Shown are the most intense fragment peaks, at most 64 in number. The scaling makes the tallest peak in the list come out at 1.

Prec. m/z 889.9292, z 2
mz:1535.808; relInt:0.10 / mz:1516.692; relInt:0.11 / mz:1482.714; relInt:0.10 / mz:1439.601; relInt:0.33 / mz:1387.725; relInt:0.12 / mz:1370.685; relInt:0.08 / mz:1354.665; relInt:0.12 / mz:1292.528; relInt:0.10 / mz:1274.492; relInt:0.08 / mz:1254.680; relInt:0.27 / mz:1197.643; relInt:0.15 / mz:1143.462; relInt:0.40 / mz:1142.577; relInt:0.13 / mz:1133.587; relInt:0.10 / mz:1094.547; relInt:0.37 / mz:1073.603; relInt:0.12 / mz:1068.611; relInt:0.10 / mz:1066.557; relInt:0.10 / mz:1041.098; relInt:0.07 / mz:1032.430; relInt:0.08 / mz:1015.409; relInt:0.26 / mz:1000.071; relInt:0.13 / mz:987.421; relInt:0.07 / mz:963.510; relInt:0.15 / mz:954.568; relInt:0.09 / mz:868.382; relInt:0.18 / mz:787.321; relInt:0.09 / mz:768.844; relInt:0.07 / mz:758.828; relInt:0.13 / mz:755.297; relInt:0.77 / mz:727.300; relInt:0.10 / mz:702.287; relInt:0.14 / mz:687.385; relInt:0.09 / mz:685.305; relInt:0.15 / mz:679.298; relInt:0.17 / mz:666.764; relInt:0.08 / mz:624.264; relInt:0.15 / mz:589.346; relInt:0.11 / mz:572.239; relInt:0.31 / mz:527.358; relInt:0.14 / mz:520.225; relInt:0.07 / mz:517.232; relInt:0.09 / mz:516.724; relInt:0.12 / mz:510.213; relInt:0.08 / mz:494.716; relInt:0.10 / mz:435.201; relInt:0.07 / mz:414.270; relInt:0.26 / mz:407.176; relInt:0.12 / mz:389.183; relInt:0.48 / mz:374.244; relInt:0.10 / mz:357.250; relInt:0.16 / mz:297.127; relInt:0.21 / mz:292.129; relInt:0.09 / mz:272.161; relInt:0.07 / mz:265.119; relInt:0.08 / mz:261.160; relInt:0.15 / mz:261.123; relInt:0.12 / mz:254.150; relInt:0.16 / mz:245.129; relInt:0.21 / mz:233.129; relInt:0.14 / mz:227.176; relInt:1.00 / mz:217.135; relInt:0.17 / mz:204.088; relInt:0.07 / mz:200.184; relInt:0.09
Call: LLLPMGSHGGMPYQMF
ID confidence: 0.85
Could also be: none
Modified residues: none
Elemental formula: C81H123N19O20S3
Calculated monoisotopic mass: 1777.8354 Da
Explained intensity: 31%
Measured neutral mass: 1777.844 Da
Termini: one end was not made by the enzyme
Residues whose order the peaks leave open: P4-G10, P12-Y13, M15-F16
Marked peaks: 227.176 is b2; 389.183 is int(PYQ); 1094.547 is b11; 1439.601 is y13; 297.127 is y2; 685.305 is y5; 963.510 is b10; 407.176 is y3-H2O; 1354.665 is b13; 1066.557 is a11; 1482.714 is b14; 510.213 is int(PMGSH); 520.225 is int(MPYQ)

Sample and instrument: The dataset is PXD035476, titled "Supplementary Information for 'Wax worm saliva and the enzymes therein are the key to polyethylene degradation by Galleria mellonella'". This one is from Galleria mellonella. The study asks whether wax worm (Galleria mellonella larva) saliva and its enzymes oxidize and depolymerize polyethylene. Saliva proteins were profiled by shotgun proteomics, and fractions from size exclusion and ion exchange chromatography were analysed to narrow down candidate oxidases. Sample conditions: material: saliva; time: larva; medium: beeswax. For digestion, trypsin was used. Instrument: Q Exactive HF.